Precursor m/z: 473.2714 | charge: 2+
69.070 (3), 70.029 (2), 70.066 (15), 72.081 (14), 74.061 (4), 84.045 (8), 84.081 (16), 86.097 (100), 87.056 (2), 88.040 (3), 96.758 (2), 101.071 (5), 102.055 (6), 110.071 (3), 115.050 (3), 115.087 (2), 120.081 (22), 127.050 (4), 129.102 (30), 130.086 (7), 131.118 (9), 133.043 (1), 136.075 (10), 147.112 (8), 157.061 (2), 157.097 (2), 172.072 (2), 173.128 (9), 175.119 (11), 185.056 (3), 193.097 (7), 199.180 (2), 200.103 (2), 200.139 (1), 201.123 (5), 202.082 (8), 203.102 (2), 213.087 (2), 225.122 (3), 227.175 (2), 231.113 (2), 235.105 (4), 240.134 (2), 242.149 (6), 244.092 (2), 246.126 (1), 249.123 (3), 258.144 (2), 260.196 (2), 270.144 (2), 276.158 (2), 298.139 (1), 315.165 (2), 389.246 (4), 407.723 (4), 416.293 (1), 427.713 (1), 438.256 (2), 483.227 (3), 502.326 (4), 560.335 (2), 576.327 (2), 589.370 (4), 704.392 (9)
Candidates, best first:
1) IQDSLLTR (almost certain)
Modifications: none
Molecular formula: C40H72N12O14
Precursor mass error: -0.9 ppm
Intensity explained: 40%
Backbone bonds with an ion: 5 of 7
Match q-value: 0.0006
Neutral mass: 944.528 Da
Annotation: 74.061 [T immonium], 84.045 [Q-NH3 immonium], 86.097 [L/I immonium], 88.040 [D immonium], 101.071 [Q immonium], 175.119 [y1], 225.122 [b2-NH3], 242.149 [b2], 389.246 [y3], 407.723 [y7-H2O++], 502.326 [y4], 589.370 [y5], 704.392 [y6]

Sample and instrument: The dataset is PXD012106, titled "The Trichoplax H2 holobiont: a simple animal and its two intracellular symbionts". Taxon: Trichoplax sp. H2. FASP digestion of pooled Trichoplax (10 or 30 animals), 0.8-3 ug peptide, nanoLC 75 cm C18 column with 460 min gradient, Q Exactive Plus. The proteins had been digested by trypsin. Spectra were acquired by HCD fragmentation.